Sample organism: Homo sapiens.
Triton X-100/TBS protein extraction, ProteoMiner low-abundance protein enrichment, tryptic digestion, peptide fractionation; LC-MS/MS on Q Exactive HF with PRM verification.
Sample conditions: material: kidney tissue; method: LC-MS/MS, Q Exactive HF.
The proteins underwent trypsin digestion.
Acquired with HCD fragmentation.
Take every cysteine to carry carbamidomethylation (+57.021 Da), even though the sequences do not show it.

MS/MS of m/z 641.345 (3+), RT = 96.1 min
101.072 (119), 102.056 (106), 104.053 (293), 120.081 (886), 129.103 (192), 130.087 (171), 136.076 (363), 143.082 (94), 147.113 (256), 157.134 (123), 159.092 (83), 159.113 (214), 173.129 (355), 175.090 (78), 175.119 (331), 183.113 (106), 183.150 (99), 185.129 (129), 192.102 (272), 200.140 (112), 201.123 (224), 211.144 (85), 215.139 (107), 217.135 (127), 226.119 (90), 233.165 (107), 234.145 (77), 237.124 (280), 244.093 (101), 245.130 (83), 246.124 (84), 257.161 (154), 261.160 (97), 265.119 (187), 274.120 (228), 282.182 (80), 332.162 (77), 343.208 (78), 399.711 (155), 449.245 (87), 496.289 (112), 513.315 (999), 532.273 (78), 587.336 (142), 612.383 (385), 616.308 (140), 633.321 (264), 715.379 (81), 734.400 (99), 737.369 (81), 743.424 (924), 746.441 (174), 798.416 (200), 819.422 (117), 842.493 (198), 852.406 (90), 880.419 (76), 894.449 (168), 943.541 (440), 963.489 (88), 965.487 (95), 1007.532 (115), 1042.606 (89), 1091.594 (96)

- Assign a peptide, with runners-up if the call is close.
  YTPFSNGLVTVMVPQLR
P(correct): 99%

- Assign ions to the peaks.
  imm(Q) at 101.072, imm(M) at 104.053, imm(F) at 120.081, imm(Y) at 136.076, int(VT-CO) at 173.129, y1 at 175.119, int(VT-H2O) at 183.113, int(VT) at 201.123, int(PF-CO) at 217.135, int(PQ) at 226.119, a2 at 237.124, int(PF) at 245.130, y4++ at 257.161, b2 at 265.119, int(PFS) at 332.162, y4-NH3 at 496.289, y4 at 513.315, y5 at 612.383, int(PFSNGL) at 616.308, y6 at 743.424, y7 at 842.493, b8 at 880.419, y8 at 943.541, y9 at 1042.606